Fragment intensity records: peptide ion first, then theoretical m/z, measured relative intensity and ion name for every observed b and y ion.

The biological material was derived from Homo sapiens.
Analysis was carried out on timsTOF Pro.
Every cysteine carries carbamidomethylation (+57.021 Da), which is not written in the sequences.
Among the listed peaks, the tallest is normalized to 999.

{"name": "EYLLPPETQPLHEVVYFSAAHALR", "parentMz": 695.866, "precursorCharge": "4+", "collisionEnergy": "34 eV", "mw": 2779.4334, "mz_values": [284.172, 293.113, 359.240, 406.197, 436.741, 496.299, 518.272, 519.281, 567.336, 638.373, 681.862, 725.405, 750.391, 855.460, 872.474, 873.459, 1034.534, 1035.537, 1083.061, 1134.605, 1168.589, 1233.674, 1362.716], "intensity_values": [780, 481, 379, 357, 663, 262, 875, 583, 408, 627, 729, 452, 489, 729, 999, 241, 423, 809, 430, 248, 532, 474, 496], "annotation": ["y5++", "b2+", "y3+", "b3+", "y8++", "y4+", "y9++", "b4+", "y5+", "y6+", "y12++", "y7+", "y13++", "y15++", "y8+", "b15++", "y18++", "y9+", "y19++", "y10+", "b10+", "y11+", "y12+"]}

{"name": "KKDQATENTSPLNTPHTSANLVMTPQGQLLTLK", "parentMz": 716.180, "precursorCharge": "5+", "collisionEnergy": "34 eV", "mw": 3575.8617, "mz_values": [361.245, 401.209, 450.779, 458.230, 474.329, 499.306, 500.283, 549.830, 552.270, 571.320, 587.413, 672.367, 714.360, 721.426, 772.493, 801.410, 900.551, 915.453, 932.463, 997.604, 1011.498, 1016.501, 1068.519, 1098.652, 1103.533, 1125.062, 1174.596, 1229.692], "intensity_values": [715, 693, 693, 365, 627, 751, 532, 576, 445, 503, 401, 503, 510, 525, 999, 460, 387, 350, 613, 489, 547, 481, 299, 423, 547, 539, 620, 306], "annotation": ["y3+", "b7++", "y8++", "b8++", "y4+", "y9++", "b4+", "y10++", "b10++", "b5+", "y5+", "b6+", "b13++", "y13++", "y7+", "b7+", "y8+", "b8+", "b17++", "y9+", "b19++", "b9+", "b20++", "y10+", "b10+", "b21++", "b22++", "y11+"]}

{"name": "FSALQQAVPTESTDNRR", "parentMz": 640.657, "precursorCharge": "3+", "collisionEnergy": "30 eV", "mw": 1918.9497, "mz_values": [306.145, 419.229, 445.263, 538.260, 547.287, 560.290, 587.794, 623.313, 675.346, 687.342, 746.383, 748.370, 751.371, 807.913, 843.432, 845.452, 877.412, 886.948, 1075.513], "intensity_values": [284, 341, 264, 498, 250, 217, 307, 388, 267, 999, 157, 210, 925, 274, 524, 30, 197, 234, 194], "annotation": ["b3+", "b4+", "y3+", "y9++", "b5+", "y4+", "y10++", "y11++", "b6+", "y12++", "b7+", "y6+", "y13++", "y14++", "y15++", "b8+", "y7+", "y16++", "y9+"]}

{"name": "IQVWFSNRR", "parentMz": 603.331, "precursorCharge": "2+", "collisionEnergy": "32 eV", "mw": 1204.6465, "mz_values": [242.150, 341.218, 527.298, 532.295, 679.363, 865.443, 964.511, 1092.570], "intensity_values": [710, 999, 644, 467, 523, 383, 878, 532], "annotation": ["b2+", "b3+", "b4+", "y4+", "y5+", "y6+", "y7+", "y8+"]}

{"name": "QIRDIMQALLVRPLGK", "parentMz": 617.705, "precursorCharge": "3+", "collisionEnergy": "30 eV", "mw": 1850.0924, "mz_values": [204.134, 313.685, 317.218, 335.224, 391.766, 414.271, 443.234, 448.308, 478.753, 483.827, 513.278, 535.295, 570.372, 591.837, 626.362, 669.441, 719.422, 757.403, 782.525, 853.001, 885.461, 895.609, 956.498, 966.646, 1069.582, 1094.704, 1182.666], "intensity_values": [403, 40, 112, 560, 582, 296, 999, 470, 717, 336, 45, 546, 677, 515, 578, 560, 242, 327, 788, 260, 291, 426, 179, 233, 282, 282, 94], "annotation": ["y2+", "b5++", "y3+", "y6++", "y7++", "y4+", "b7++", "y8++", "b8++", "y9++", "b4+", "b9++", "y5+", "b10++", "b5+", "y6+", "b12++", "b6+", "y7+", "b15++", "b7+", "y8+", "b8+", "y9+", "b9+", "y10+", "b10+"]}

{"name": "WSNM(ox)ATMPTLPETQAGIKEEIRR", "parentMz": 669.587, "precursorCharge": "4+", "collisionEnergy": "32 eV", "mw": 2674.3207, "mz_values": [444.304, 535.197, 536.317, 600.346, 606.234, 650.870, 707.282, 715.392, 763.918, 820.460, 830.484, 838.322, 870.984, 919.510, 935.375, 943.568, 1036.423, 1116.519, 1300.733], "intensity_values": [274, 501, 530, 323, 185, 377, 89, 231, 999, 288, 43, 153, 242, 256, 167, 117, 217, 121, 68], "annotation": ["y3+", "b4+", "y9++", "y10++", "b5+", "y11++", "b6+", "y12++", "y13++", "y14++", "y6+", "b7+", "y15++", "y16++", "b8+", "y7+", "b9+", "b20++", "y11+"]}

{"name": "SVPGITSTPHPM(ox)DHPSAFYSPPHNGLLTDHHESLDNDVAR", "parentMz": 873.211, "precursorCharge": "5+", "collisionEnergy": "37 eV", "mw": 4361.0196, "mz_values": [341.182, 345.224, 555.314, 574.294, 646.803, 689.321, 867.924, 889.437, 938.438, 953.456, 1018.480, 1070.512, 1119.038, 1155.539], "intensity_values": [602, 831, 999, 602, 795, 325, 541, 987, 746, 120, 554, 759, 710, 554], "annotation": ["b4+", "y3+", "b6+", "y5+", "y11++", "y6+", "y15++", "y8+", "b18++", "y17++", "y9+", "y19++", "y20++", "y10+"]}

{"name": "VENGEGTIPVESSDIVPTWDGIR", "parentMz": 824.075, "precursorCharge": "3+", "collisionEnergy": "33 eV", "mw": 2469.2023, "mz_values": [345.224, 422.719, 460.251, 472.253, 529.225, 586.247, 646.331, 687.294, 747.378, 800.378, 835.923, 844.431, 943.500, 1056.584, 1125.542, 1212.574, 1414.633], "intensity_values": [326, 897, 380, 856, 455, 462, 401, 197, 285, 401, 999, 883, 367, 75, 442, 204, 408], "annotation": ["y3+", "y7++", "y4+", "y8++", "b5+", "b6+", "y5+", "b7+", "y6+", "b8+", "y15++", "y7+", "y8+", "y9+", "b11+", "b12+", "b14+"]}

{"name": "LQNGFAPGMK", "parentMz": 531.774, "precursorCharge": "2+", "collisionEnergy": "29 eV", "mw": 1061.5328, "mz_values": [242.150, 335.175, 413.214, 432.228, 503.265, 650.333, 707.354, 785.394, 821.397, 949.456], "intensity_values": [432, 326, 263, 999, 450, 205, 194, 183, 344, 205], "annotation": ["b2+", "y3+", "b4+", "y4+", "y5+", "y6+", "y7+", "b8+", "y8+", "y9+"]}

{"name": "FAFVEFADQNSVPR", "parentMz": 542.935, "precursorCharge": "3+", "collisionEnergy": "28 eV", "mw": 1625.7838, "mz_values": [272.172, 366.181, 458.272, 572.315, 594.292, 700.374, 741.361, 815.401, 886.438], "intensity_values": [746, 831, 999, 842, 277, 963, 951, 578, 746], "annotation": ["y2+", "b3+", "y4+", "y5+", "b5+", "y6+", "b6+", "y7+", "y8+"]}

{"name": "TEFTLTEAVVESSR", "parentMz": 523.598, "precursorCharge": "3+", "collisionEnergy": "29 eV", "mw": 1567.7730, "mz_values": [231.098, 289.151, 349.183, 378.166, 478.226, 479.214, 577.294, 592.298, 676.362, 693.345, 747.400, 822.388, 876.442, 893.425, 977.490, 1091.562, 1191.622], "intensity_values": [97, 180, 606, 241, 748, 228, 999, 158, 158, 220, 310, 110, 103, 188, 106, 165, 53], "annotation": ["b2+", "y5++", "y3+", "b3+", "y4+", "b4+", "y5+", "b5+", "y6+", "b6+", "y7+", "b7+", "y8+", "b8+", "y9+", "b10+", "y11+"]}

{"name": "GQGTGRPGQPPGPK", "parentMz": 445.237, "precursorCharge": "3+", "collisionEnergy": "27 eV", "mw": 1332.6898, "mz_values": [244.166, 301.187, 327.670, 389.216, 398.240, 495.293, 495.778, 546.301, 557.279, 574.812, 623.351, 654.332, 680.373, 777.425], "intensity_values": [377, 436, 194, 679, 432, 999, 395, 246, 82, 488, 298, 552, 183, 257], "annotation": ["y2+", "y3+", "b7++", "y8++", "y4+", "y5+", "y10++", "y11++", "b6+", "y12++", "y6+", "b7+", "y7+", "y8+"]}

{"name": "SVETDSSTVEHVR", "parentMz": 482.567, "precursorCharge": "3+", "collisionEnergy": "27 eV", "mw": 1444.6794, "mz_values": [274.187, 316.150, 320.182, 411.246, 457.738, 515.252, 540.289, 630.297, 639.357, 740.405, 827.437, 914.469, 1029.496, 1130.544], "intensity_values": [74, 999, 446, 603, 966, 908, 429, 570, 859, 454, 586, 322, 231, 503], "annotation": ["y2+", "b3+", "y5++", "y3+", "y8++", "y9++", "y4+", "y11++", "y5+", "y6+", "y7+", "y8+", "y9+", "y10+"]}

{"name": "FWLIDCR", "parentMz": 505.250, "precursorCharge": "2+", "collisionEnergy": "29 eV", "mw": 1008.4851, "mz_values": [334.155, 335.150, 450.177, 563.261, 676.345, 862.424], "intensity_values": [452, 824, 833, 999, 721, 452], "annotation": ["b2+", "y2+", "y3+", "y4+", "y5+", "y6+"]}